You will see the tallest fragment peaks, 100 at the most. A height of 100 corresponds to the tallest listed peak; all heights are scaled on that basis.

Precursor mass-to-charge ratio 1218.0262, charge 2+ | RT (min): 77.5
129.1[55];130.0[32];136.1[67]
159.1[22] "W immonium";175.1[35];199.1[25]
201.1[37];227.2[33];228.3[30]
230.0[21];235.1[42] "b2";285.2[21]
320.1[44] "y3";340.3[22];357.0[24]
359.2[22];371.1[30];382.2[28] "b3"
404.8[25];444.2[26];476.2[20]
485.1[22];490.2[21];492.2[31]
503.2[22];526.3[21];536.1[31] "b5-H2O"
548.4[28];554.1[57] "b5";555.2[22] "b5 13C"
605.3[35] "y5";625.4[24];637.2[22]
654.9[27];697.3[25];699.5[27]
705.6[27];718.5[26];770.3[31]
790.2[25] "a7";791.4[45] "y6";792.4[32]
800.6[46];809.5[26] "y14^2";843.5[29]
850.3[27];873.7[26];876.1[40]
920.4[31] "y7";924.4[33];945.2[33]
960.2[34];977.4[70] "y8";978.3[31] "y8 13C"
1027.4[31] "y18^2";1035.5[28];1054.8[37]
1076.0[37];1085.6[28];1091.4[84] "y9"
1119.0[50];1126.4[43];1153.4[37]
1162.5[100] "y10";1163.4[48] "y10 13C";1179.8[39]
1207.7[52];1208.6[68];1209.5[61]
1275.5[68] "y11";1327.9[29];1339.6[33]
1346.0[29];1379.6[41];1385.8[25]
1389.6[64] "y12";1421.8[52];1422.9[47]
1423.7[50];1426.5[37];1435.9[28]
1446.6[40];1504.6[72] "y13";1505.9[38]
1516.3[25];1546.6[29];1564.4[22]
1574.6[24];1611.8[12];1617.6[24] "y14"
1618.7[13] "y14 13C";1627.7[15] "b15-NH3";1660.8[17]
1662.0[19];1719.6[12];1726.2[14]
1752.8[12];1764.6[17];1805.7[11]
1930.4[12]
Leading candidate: YAM[+15.9949]GDYTLDNLANGEWREATE (almost certain, 98%)
Modifications: oxidation on M3 | Calculated mass: 2434.0383 Da | Error: -0.2 ppm | Neutral mass: 2434.038 Da | Residues the ladder does not order: Y1-A2, G4-D5, Y6-T7, R17-E18, A19-E21

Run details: The proteins had been digested by trypsin. The peptide ions were fragmented by HCD; the mass spectrometer was Orbitrap Fusion. Expect fragment mass errors of up to 0.5 m/z.